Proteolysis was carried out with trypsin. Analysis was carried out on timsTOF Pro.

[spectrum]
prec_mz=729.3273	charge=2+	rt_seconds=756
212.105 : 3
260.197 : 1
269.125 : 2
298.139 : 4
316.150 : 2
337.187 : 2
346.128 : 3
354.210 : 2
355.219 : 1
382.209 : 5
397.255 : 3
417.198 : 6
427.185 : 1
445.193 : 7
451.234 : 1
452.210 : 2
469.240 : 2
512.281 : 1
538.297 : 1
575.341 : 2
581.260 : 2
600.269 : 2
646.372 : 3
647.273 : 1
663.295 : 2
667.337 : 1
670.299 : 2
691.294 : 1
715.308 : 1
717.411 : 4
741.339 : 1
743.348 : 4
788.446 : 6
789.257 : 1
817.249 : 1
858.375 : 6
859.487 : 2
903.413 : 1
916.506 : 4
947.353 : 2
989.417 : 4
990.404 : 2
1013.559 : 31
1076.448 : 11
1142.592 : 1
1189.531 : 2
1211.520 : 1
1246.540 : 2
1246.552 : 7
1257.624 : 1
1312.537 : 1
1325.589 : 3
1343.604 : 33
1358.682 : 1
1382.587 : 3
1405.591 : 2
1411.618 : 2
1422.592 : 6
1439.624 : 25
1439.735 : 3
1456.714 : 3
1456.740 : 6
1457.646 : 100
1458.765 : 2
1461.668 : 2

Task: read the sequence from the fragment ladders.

For the precursor at m/z 729.3273 in charge state 2+, the neutral mass is 1456.640 Da.

We read the y series from the C-terminus, starting from water plus a proton (19.018):
y2 260.197: +241.179 = a gap that may be K + L/I (this step gives no order)
y3 397.255: +137.058 = H
y4 512.281: +115.026 = D
y6 743.348: +231.067 = a gap that may be A + C(+57.02) (this step gives no order)
y7 858.375: +115.027 = D
y8 989.417: +131.042 = M
y9 1076.448: +87.031 = S
y10 1189.531: +113.083 = L/I
y11 1246.552: +57.021 = G
y12 1343.604: +97.052 = P
MH+ - last y ion: 114.04 = N

b ladder as read from the N-terminus, with a proton (1.007) as the base:
b2 212.105: +211.098 = a gap that may be N + P (this step gives no order)
b3 269.125: +57.020 = G
b4 382.209: +113.084 = L/I
b5 469.240: +87.031 = S
b7 715.308: +246.068 = a gap that may be D + M (this step gives no order)

Combined: NPGLSMD<gap 231.067>DH<gap 241.179>. These steps give only the mass of each gap. Leu and Ile weigh the same, so both are written L.

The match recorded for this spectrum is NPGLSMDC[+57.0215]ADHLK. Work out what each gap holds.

231.067 Da is C[+57.0215]A, whose residues add up to 231.068.
241.179 Da is LK, whose residues add up to 241.179.
Whole peptide: calculated 1456.644 Da, measured 1456.640.

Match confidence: confident
Identified fragments: b2 = 212.105, y2 = 260.197, b3 = 269.125, a4 = 354.210, b4 = 382.209, y3 = 397.255, b5-H2O = 451.234, b5-NH3 = 452.210, b5 = 469.240, y4 = 512.281, b12-H2O++ = 647.273, y12-H2O++ = 663.295, b7 = 715.308, y6 = 743.348, y7 = 858.375, y8 = 989.417, y9 = 1076.448, y10 = 1189.531, y11 = 1246.552, y12-H2O = 1325.589, y12 = 1343.604, parent = 1457.646
Likely interfering peptide: VTDEPGAAAAVETVK (2+, m/z 729.38): b3 = 316.150, b4 = 445.193, y5 = 575.341, y6 = 646.372, b7 = 670.299, y7 = 717.411, b8 = 741.339, y8 = 788.446, y9 = 859.487, y10 = 916.506, y11 = 1013.559, y13 = 1257.624, y14 = 1358.682